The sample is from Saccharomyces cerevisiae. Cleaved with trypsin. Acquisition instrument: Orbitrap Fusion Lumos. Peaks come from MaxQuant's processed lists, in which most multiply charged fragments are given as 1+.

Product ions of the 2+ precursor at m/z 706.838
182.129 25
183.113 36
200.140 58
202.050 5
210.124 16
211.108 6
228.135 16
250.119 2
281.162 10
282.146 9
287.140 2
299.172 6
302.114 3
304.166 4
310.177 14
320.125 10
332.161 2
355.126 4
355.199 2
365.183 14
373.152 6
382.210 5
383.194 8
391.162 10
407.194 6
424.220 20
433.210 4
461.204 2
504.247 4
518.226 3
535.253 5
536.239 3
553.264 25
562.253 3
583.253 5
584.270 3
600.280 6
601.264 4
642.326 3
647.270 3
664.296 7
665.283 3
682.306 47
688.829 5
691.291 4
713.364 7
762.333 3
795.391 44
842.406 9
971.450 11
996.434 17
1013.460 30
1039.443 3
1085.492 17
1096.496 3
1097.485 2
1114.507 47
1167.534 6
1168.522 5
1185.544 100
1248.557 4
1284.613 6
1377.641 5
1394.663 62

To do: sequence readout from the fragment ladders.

With a charge of 2+, the precursor at m/z 706.838 amounts to 1411.661 Da as a neutral molecule.

Reading from the C-terminal end, the y series starts at water plus a proton (19.018):
y2 310.177: +291.159 = a gap that could be K + Y
y3 424.220: +114.043 = N
y4 553.264: +129.044 = E
y5 682.306: +129.042 = E
y6 795.391: +113.085 = L/I
y 1013.460: +218.069 = a gap that could be A + M(+15.99), or M + S
y 1114.507: +101.047 = T
y 1185.544: +71.037 = A
y 1284.613: +99.069 = V
What remains between the final y ion and the whole peptide (MH+)? 128.06 = Q

Start at 1.007 (a proton) and follow the b series from the N-terminus:
b2 228.135: +227.128 = a gap that could be A + R, or L/I + N, or Q + V
b3 299.172: +71.037 = A

Sequence with mass gaps: QVAT<218.069>LEEN<291.159>. Mass does not tell L from I, so L stands for either.

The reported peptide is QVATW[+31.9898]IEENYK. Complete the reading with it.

Gap 218.069 -> W[+31.9898] (218.069)
Gap 291.159 -> YK (291.158)
Whole peptide: calculated 1411.662 Da, measured 1411.661.

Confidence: fairly high
Annotated peaks:
200.140: a2
210.124: b2-18
211.108: b2-17
228.135: b2
281.162: b3-18
282.146: b3-17
299.172: b3
302.114: int TW[+31.9898]-18
304.166: int W[+31.9898]I-28
310.177: y2
320.125: int TW[+31.9898]
332.161: int W[+31.9898]I
373.152: int ATW[+31.9898]-18
382.210: b4-18
383.194: b4-17
391.162: int ATW[+31.9898]
407.194: y3-17
424.220: y3
433.210: int TW[+31.9898]I
461.204: int W[+31.9898]IE
504.247: int ATW[+31.9898]I
535.253: y4-18
536.239: y4-17
553.264: y4
562.253: int TW[+31.9898]IE
584.270: y9-18^2+
600.280: b5-18
601.264: b5-17
664.296: y5-18
665.283: y5-17
682.306: y5
713.364: b6-18
795.391: y6
842.406: b7-18
971.450: b8-18
996.434: y7-17
1013.460: y7
1085.492: b9-18
1096.496: y8-18
1097.485: y8-17
1114.507: y8
1167.534: y9-18
1168.522: y9-17
1185.544: y9
1248.557: b10-18
1284.613: y10